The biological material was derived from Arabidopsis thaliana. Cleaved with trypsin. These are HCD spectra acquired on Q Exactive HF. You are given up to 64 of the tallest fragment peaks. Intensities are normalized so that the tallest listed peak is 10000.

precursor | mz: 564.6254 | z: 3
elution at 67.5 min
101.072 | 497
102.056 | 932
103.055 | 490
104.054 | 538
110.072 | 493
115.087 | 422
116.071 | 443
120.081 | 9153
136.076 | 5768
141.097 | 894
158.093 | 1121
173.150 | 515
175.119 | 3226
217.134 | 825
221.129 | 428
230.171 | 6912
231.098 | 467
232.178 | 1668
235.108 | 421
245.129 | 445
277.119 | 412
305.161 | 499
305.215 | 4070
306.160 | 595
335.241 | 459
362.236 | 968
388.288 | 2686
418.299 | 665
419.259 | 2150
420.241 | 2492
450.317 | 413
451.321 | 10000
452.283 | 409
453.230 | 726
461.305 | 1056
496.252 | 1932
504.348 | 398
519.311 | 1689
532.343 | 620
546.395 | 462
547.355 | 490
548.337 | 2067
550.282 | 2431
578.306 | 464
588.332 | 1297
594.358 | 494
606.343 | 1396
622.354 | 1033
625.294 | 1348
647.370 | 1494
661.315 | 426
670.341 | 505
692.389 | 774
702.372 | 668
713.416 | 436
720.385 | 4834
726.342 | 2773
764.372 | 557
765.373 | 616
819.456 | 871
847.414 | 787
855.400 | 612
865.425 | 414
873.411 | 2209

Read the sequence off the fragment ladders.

Precursor m/z 564.6254 at 3+ works out to 1690.854 Da neutral mass.

y ladder (C-terminus first), start = water + proton (19.018):
y1 175.119: +156.101 = R
y 496.252: +321.133 = a gap of unknown composition
y 625.294: +129.042 = E
y 726.342: +101.048 = T
y 873.411: +147.069 = F
From the last y ion up to MH+: 818.45 = a gap of unknown composition

b ladder (N-terminus first), start = proton (1.007):
b1 420.241: +419.234 = D with the terminal +304.21
b2 519.311: +99.070 = V
b3 606.343: +87.032 = S
b4 720.385: +114.042 = N
b5 819.456: +99.071 = V

Sequence with mass gaps: [TMTpro]-DVSNVFTE[321.133 Da]R.

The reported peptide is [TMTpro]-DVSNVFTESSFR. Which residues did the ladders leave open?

321.133: SSF, 321.132 by calculation
Peptide mass: 1690.849 Da (calculated).

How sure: very strong, 99%
Annotated peaks:
- imm(F), 120.08
- b4, 720.39
- intact tag, 305.22
- y1, 175.12
- y6, 726.34
- b1, 420.24
- y7, 873.41
- y4, 496.25
- b2, 519.31
- b3, 606.34
- y5, 625.29
- b3-18, 588.33
- y1-17, 158.09
- imm(E), 102.06
- b5, 819.46
- a4, 692.39
- b4-18, 702.37
- y7-18, 855.40
- y2-17, 305.16